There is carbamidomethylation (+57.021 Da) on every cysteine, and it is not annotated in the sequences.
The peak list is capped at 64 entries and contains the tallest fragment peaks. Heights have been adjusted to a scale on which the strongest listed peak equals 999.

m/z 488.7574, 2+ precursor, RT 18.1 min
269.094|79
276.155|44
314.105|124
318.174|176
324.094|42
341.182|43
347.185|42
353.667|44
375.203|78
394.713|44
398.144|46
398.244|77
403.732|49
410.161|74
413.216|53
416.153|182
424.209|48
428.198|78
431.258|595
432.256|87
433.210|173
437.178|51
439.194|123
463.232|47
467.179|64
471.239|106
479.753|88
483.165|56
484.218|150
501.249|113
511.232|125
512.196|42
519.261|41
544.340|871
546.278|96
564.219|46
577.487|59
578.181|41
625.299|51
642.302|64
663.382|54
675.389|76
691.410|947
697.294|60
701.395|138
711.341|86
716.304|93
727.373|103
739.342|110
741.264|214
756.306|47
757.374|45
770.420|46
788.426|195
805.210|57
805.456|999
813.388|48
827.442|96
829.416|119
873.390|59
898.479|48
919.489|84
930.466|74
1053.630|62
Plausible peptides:
  GNNFILNGK (99%)
Modifications: none | Chemical formula: C43H69N13O13 | Theoretical neutral mass: 975.5138 Da | Precursor mass error: -13.8 ppm | Taxon: Periconia digitata
Assigned peaks:
y3+ 318.174
y7-NH3++ 394.713
b4-NH3+ 416.153
y4+ 431.258
parent-H2O++ 479.753
y5+ 544.340
y6+ 691.410
y7-NH3+ 788.426
y7+ 805.456
b8-NH3+ 813.388
y8+ 919.489

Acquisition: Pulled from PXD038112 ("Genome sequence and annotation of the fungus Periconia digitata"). The analysed material came from Periconia digitata. Sample details: strain: Y3 (CNCM I-4278); material: mycelium. Digestion of the proteins employed trypsin. The mass spectrometer was timsTOF Pro.